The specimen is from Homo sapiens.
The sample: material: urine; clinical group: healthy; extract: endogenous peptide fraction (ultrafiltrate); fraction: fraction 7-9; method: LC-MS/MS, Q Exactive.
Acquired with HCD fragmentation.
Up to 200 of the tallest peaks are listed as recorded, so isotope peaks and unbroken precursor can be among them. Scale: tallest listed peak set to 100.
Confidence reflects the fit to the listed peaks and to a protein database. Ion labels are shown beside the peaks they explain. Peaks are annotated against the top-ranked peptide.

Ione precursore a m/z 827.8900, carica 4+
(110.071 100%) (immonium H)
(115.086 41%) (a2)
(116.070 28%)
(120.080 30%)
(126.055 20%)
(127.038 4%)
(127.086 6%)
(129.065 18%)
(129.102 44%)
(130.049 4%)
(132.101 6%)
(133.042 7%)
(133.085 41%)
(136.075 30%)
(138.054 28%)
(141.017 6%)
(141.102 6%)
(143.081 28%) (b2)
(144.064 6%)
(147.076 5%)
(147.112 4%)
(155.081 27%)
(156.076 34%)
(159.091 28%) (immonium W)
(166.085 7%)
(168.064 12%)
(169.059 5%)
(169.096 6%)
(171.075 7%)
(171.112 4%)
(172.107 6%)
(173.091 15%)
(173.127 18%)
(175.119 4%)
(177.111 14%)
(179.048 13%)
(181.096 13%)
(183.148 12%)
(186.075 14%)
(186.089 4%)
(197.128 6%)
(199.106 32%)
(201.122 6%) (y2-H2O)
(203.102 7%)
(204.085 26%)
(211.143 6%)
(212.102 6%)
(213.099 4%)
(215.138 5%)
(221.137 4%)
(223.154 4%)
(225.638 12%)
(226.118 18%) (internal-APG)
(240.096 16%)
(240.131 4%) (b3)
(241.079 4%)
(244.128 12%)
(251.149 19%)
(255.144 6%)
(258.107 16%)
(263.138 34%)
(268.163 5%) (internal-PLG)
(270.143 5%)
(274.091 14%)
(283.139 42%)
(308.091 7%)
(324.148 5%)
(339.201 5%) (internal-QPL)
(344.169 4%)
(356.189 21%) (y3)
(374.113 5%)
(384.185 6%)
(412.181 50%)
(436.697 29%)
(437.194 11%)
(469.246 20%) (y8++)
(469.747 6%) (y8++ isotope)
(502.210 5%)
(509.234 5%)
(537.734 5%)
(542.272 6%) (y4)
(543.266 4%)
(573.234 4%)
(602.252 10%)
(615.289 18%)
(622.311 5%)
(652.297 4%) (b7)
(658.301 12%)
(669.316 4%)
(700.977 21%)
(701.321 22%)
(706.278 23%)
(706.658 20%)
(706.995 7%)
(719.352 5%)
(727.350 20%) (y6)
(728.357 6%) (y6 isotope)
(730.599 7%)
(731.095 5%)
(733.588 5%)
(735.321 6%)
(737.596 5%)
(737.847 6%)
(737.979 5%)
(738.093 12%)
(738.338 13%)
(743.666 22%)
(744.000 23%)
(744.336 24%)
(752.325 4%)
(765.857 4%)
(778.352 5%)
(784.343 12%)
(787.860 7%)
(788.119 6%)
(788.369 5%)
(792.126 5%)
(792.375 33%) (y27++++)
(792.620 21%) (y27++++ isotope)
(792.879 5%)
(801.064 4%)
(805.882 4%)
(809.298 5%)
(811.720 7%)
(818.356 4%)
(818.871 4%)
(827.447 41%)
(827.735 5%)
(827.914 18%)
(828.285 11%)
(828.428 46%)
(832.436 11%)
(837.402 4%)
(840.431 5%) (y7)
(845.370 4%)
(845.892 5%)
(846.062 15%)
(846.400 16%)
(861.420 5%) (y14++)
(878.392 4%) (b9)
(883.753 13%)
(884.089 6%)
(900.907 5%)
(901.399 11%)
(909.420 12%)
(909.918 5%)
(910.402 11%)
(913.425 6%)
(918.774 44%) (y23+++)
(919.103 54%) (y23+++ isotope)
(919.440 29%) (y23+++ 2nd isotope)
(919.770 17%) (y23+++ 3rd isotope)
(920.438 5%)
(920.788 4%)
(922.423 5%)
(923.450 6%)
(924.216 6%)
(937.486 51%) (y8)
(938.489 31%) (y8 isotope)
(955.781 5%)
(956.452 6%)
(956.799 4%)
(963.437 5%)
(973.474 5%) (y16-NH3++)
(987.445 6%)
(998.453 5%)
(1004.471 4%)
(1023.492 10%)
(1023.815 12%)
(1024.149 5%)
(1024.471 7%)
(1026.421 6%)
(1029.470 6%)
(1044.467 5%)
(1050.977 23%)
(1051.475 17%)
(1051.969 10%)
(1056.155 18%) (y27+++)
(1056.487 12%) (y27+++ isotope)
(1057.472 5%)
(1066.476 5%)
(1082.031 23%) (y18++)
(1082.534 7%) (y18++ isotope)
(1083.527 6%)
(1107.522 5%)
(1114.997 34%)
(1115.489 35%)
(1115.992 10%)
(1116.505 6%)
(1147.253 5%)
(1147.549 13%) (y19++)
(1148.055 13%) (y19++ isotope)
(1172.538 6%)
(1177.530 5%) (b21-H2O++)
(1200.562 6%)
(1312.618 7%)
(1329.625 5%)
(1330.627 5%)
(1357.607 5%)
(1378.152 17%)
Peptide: AAPGQ(deam)EPPEHMAELQRNEQEQPLGQWHLS
Assignment confidence: about even
Also possible: AAPGQEPPEHMAELQRNEQEQPLGQWHLS isolated at M+1, less likely
The 1 Da shift has two readings: isotope or deamidation.